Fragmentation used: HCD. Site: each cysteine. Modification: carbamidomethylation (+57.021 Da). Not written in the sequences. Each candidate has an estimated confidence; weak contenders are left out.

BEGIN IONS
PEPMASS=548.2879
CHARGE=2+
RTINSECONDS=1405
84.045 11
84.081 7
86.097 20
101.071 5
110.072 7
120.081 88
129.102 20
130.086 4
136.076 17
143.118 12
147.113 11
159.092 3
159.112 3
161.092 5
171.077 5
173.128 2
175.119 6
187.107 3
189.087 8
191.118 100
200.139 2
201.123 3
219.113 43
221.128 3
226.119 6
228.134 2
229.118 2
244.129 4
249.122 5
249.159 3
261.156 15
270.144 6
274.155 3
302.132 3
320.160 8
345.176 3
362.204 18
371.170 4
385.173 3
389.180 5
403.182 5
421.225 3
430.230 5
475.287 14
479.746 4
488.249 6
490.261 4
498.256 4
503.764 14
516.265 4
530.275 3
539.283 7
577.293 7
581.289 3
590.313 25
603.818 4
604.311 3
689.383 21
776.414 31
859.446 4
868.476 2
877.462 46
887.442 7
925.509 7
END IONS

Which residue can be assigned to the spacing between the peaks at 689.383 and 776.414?
They sit 87.031 apart, and that matches serine (S) (residue mass 87.032).

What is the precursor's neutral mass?
1094.561 Da, which is the difference m/z − 1.00728 multiplied by 2.

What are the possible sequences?
1) AFTSVDLTNK (99%)

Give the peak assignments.
84.081 = immonium K-NH3; 86.097 = immonium L/I; 120.081 = immonium F; 129.102 = y1-H2O; 130.086 = y1-NH3; 147.113 = y1; 159.112 = int(SV-CO); 161.092 = int(TS-CO); 171.077 = int(TS-H2O); 187.107 = int(SV); 189.087 = int(TS); 191.118 = a2; 201.123 = int(DL-CO); 219.113 = b2; 221.128 = int(FT-CO); 229.118 = int(DL); 244.129 = y2-NH3; 249.122 = int(FT); 261.156 = y2; 302.132 = int(SVD); 320.160 = b3; 345.176 = y3-NH3; 362.204 = y3; 389.180 = b4-H2O; 403.182 = int(TSVD); 430.230 = y8-H2O++; 475.287 = y4; 488.249 = b5-H2O; 503.764 = y9-H2O++; 539.283 = precursor-H2O++; 590.313 = y5; 689.383 = y6; 776.414 = y7; 859.446 = y8-H2O; 877.462 = y8

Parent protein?
Acyl-coenzyme A thioesterase 13 (ACOT13, Q9NPJ3), residues 114 to 123.

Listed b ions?
b2 and b3.

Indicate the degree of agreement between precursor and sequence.
Calculated m/z 548.2877 implies an error of +0.4 ppm.